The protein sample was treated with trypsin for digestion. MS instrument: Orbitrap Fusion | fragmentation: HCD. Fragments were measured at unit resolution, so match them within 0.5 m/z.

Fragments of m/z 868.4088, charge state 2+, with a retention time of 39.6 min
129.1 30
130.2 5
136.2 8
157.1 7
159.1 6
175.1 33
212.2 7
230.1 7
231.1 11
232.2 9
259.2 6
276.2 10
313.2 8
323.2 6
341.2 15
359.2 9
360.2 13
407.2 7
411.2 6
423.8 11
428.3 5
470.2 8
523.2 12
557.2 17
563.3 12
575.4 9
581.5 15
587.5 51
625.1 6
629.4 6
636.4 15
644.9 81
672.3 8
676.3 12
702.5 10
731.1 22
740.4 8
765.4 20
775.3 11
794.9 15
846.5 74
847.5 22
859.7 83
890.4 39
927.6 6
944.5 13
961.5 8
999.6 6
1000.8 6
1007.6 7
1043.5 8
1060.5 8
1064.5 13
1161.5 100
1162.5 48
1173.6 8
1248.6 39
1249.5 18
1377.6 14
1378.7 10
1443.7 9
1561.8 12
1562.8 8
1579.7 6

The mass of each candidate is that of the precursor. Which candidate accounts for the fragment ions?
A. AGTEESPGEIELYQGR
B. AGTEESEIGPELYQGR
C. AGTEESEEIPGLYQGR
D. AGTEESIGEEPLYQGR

Result: A, AGTEESPGEIELYQGR.

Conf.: 0.99
Ions assigned: 129.1 (b(2)+); 136.2 (imm. Y); 157.1 (y(1)-H2O+); 175.1 (y(1)+); 212.2 (b(3)-H2O+); 230.1 (b(3)+); 341.2 (b(4)-H2O+); 359.2 (b(4)+); 360.2 (y(3)+); 470.2 (b(5)-H2O+); 523.2 (y(4)+); 557.2 (b(6)-H2O+); 575.4 (b(6)+); 581.5 (y(10)++); 636.4 (y(5)+); 672.3 (b(7)+); 765.4 (y(6)+); 859.7 (precursor-H2O++); 1007.6 (y(8)+); 1064.5 (y(9)+); 1161.5 (y(10)+); 1162.5 (y(10)+ iso1); 1248.6 (y(11)+); 1249.5 (y(11)+ iso1); 1377.6 (y(12)+); 1378.7 (y(12)+ iso1); 1561.8 (b(15)+); 1562.8 (b(15)+ iso1)